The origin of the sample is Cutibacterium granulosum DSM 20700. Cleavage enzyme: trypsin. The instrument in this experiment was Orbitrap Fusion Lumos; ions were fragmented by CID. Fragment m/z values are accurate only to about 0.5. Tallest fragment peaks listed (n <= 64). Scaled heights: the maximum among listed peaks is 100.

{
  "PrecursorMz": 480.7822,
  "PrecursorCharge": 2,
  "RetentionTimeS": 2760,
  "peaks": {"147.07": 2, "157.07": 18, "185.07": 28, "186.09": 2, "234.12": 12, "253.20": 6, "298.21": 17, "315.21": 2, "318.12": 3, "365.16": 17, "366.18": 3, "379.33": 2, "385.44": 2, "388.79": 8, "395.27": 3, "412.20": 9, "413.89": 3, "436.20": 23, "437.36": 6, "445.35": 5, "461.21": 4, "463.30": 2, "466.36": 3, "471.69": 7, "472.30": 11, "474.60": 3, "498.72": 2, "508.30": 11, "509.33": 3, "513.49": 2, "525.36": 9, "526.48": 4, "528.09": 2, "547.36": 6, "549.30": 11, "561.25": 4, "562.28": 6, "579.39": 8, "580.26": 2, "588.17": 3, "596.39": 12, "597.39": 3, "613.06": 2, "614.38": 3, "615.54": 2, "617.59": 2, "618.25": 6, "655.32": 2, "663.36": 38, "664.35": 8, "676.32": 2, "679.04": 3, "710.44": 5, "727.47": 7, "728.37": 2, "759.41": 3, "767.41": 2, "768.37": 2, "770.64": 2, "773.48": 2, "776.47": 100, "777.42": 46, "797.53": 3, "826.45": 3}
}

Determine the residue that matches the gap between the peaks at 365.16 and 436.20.
The interval measures 71.04 and matches alanine (A), residue mass 71.04.

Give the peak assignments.
147.07 -> y1, 234.12 -> y2, 365.16 -> y3, 436.20 -> y4, 549.30 -> y5, 663.36 -> y6, 776.47 -> y7, 185.07 -> b2, 298.21 -> b3, 412.20 -> b4, 525.36 -> b5, 596.39 -> b6, 727.47 -> b7, 759.41 -> y7-NH3, 395.27 -> b4-NH3, 508.30 -> b5-NH3, 579.39 -> b6-NH3, 710.44 -> b7-NH3, 157.07 -> a2, 366.18 -> y3 isotope, 437.36 -> y4 isotope, 509.33 -> b5-NH3 isotope, 526.48 -> b5 isotope, 580.26 -> b6-NH3 isotope, 597.39 -> b6 isotope, 664.35 -> y6 isotope, 728.37 -> b7 isotope, 777.42 -> y7 isotope

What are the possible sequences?
ALLNLAMSK (0.99)

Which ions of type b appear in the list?
b2, b3, b4, b5, b6 and b7.

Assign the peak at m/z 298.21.
That's b3 at m/z 298.21, in other words the first 3 residues (ALL), charge 1+.

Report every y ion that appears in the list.
y1, y2, y3, y4, y5, y6 and y7.